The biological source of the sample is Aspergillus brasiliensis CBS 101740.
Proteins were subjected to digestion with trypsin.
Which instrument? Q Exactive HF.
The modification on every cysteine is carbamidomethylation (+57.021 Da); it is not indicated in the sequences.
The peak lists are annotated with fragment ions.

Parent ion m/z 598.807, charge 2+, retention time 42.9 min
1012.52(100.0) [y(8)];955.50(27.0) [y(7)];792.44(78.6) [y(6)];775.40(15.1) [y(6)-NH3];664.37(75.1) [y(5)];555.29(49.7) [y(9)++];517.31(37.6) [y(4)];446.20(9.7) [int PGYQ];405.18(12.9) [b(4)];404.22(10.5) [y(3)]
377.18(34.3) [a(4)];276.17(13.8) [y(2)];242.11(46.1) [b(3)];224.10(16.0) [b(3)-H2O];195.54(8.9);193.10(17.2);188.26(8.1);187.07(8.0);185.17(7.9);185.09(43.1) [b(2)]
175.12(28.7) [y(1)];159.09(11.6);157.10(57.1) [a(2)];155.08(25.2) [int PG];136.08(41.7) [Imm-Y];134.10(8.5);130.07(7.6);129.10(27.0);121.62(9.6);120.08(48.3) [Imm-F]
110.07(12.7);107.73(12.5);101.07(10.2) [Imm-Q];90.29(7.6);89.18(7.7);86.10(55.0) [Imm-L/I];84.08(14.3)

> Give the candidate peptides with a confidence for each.
SPGYQFLQTR
Probability: 0.99

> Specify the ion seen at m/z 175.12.
m/z 175.12 is due to y(1), that is, the last residue (R), charge 1+.

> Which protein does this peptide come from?
Phosphatidylserine decarboxylase (ASPBRDRAFT_49221, A0A1L9U396), residues 322 to 331.

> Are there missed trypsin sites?
It has none.